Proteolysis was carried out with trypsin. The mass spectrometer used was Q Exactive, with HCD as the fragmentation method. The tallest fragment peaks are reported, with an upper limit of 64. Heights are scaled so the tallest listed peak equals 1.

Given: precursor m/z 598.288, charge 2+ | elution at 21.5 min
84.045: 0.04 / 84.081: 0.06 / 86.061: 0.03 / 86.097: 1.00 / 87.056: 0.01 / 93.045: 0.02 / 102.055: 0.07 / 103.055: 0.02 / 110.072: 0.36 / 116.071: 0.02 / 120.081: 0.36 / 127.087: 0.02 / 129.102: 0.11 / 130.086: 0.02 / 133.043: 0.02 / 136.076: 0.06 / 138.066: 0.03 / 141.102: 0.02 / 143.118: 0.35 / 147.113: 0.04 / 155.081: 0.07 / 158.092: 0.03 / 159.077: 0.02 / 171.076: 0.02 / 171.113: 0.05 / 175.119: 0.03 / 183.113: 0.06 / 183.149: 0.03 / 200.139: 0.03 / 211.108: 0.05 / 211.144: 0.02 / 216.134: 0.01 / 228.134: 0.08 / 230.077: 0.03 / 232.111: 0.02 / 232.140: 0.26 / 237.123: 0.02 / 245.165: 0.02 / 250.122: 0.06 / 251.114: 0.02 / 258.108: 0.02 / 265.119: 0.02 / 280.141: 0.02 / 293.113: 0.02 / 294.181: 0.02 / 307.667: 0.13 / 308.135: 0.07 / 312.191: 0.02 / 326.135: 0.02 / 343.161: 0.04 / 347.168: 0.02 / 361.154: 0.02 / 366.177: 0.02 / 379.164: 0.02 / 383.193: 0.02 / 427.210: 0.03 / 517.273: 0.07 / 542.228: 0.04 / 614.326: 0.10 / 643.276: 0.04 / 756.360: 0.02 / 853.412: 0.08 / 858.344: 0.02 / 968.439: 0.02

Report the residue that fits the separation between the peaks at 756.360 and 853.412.
The gap amounts to 97.052; the matching residue is proline (P) at residue mass 97.053.

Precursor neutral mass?
1194.561 Da = 2 × (m/z − 1.00728).

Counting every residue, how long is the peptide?
10 amino acid residues.

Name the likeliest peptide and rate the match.
INDPLTYECK
Conf.: 99%

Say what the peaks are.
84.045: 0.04 imm E-18 / 84.081: 0.06 imm K-17 / 86.061: 0.03 ? / 86.097: 1.00 imm L/I / 87.056: 0.01 imm N / 93.045: 0.02 ? / 102.055: 0.07 imm E / 103.055: 0.02 ? / 110.072: 0.36 ? / 116.071: 0.02 ? / 120.081: 0.36 ? / 127.087: 0.02 ? / 129.102: 0.11 y1-18 / 130.086: 0.02 y1-17 / 133.043: 0.02 ? / 136.076: 0.06 imm Y / 138.066: 0.03 ? / 141.102: 0.02 ? / 143.118: 0.35 ? / 147.113: 0.04 y1 / 155.081: 0.07 ? / 158.092: 0.03 ? / 159.077: 0.02 ? / 171.076: 0.02 ? / 171.113: 0.05 ? / 175.119: 0.03 ? / 183.113: 0.06 ? / 183.149: 0.03 ? / 200.139: 0.03 a2 / 211.108: 0.05 b2-17 / 211.144: 0.02 ? / 216.134: 0.01 ? / 228.134: 0.08 b2 / 230.077: 0.03 ? / 232.111: 0.02 y2-18 / 232.140: 0.26 ? / 237.123: 0.02 ? / 245.165: 0.02 ? / 250.122: 0.06 y2 / 251.114: 0.02 ? / 258.108: 0.02 ? / 265.119: 0.02 ? / 280.141: 0.02 ? / 293.113: 0.02 ? / 294.181: 0.02 int(PLT-18) / 307.667: 0.13 ? / 308.135: 0.07 ? / 312.191: 0.02 int(PLT) / 326.135: 0.02 b3-17 / 343.161: 0.04 b3 / 347.168: 0.02 ? / 361.154: 0.02 y3-18 / 366.177: 0.02 ? / 379.164: 0.02 y3 / 383.193: 0.02 ? / 427.210: 0.03 y7^2+ / 517.273: 0.07 ? / 542.228: 0.04 y4 / 614.326: 0.10 ? / 643.276: 0.04 y5 / 756.360: 0.02 y6 / 853.412: 0.08 y7 / 858.344: 0.02 ? / 968.439: 0.02 y8

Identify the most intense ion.
m/z 86.097 is identified as imm L/I, representing the immonium ion of leucine or isoleucine.